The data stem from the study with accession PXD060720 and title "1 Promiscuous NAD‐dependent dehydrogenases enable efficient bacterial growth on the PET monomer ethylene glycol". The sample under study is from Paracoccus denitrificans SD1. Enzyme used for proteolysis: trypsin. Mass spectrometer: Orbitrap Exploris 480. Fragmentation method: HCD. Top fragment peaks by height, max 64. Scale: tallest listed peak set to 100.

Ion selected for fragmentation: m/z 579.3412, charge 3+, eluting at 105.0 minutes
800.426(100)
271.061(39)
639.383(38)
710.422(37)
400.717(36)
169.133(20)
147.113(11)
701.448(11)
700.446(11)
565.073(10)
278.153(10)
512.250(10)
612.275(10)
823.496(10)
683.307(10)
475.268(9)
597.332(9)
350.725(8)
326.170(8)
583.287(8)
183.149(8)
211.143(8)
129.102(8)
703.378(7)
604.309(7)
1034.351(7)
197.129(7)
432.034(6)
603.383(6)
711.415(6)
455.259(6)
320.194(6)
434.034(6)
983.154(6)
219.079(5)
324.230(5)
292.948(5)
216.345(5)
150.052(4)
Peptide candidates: {"LQAALAAALIPVEWAAK": "near certain"}
Mods: none; Molecular formula: C82H134N20O21; Calculated monoisotopic mass: 1735.0032 Da; Share of listed intensity explained: 64%; Source protein: SMF family protein (Pden_3129, A1B6R6); Location: 242-258; Protein's organism: Paracoccus denitrificans
Peaks accounted for: 129.10: y1-H2O+; 147.11: y1+; 169.13: int PV-CO; 183.15: int IP-CO; 197.13: int PV; 211.14: int IP; 324.23: int LIP; 326.17: int PVE; 400.72: y7++; 475.27: y4+; 512.25: int PVEW; 583.29: int PVEWA; 604.31: y5+; 639.38: b7+; 703.38: y6+; 710.42: b8+; 800.43: y7+; 823.50: b9+